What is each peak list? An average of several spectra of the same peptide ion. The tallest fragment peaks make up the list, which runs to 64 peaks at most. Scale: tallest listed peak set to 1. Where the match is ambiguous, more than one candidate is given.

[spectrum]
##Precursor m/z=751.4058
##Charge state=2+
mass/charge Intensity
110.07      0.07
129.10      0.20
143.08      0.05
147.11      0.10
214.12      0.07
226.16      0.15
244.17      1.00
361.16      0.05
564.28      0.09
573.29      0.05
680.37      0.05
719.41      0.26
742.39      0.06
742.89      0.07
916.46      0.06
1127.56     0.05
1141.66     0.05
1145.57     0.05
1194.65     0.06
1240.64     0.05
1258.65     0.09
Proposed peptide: AAAM[+15.9949]ANKELQTIPK - 99%
Molecular formula: C64H112N18O21S
Calculated monoisotopic mass: 1500.7970 Da
Stretches of unproven order: A5-L9, Q10-T11
Peak assignments:
129.10,y1-H2O
143.08,b2
147.11,y1
214.12,b3
226.16,y2-H2O
244.17,y2
361.16,b4
564.28,b11-H2O²⁺
573.29,b11²⁺
680.37,y12²⁺
719.41,prec-CH4SO²⁺
742.89,prec-NH3²⁺
916.46,b9
1127.56,b11-H2O
1141.66,y10
1145.57,b11
1194.65,b12-CH4SO
1240.64,b12-H2O
1258.65,b12

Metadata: The sample was prepared from Escherichia coli. Fragmentation used: HCD.